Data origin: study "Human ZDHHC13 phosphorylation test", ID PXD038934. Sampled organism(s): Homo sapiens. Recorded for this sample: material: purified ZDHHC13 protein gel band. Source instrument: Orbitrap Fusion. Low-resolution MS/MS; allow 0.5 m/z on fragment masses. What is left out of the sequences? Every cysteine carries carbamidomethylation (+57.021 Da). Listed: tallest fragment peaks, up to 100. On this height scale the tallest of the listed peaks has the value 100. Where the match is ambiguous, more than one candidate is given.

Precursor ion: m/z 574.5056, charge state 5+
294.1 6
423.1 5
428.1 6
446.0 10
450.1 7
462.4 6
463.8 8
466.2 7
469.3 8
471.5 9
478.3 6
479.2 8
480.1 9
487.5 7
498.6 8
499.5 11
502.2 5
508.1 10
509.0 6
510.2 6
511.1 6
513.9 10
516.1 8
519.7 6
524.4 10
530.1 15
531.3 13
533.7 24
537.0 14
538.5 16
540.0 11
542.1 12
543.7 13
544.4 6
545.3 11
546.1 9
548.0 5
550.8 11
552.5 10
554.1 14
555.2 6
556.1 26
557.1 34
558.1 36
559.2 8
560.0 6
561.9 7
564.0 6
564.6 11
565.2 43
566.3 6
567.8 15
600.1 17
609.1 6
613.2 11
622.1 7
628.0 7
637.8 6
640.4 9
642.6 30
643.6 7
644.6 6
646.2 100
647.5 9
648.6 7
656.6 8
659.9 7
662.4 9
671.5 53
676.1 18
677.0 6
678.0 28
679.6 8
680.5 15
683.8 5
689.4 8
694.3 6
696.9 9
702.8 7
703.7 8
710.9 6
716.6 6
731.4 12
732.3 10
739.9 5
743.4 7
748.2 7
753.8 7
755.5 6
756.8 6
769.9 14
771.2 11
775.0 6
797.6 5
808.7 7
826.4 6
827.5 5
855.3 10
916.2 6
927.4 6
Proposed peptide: GETPLDM[Oxidation]ALQNKNQLIIHM[Oxidation]LKTEAK
Match confidence: 95%
Precursor mass error: +1.1 ppm | Share of listed intensity explained: 4% | Backbone bonds with an ion: 3 of 24 | Protein's organism: Homo sapiens | Measured neutral mass: 2867.492 Da
Fragment matches: b6 613.2, y16^3+ 642.6, y6 689.4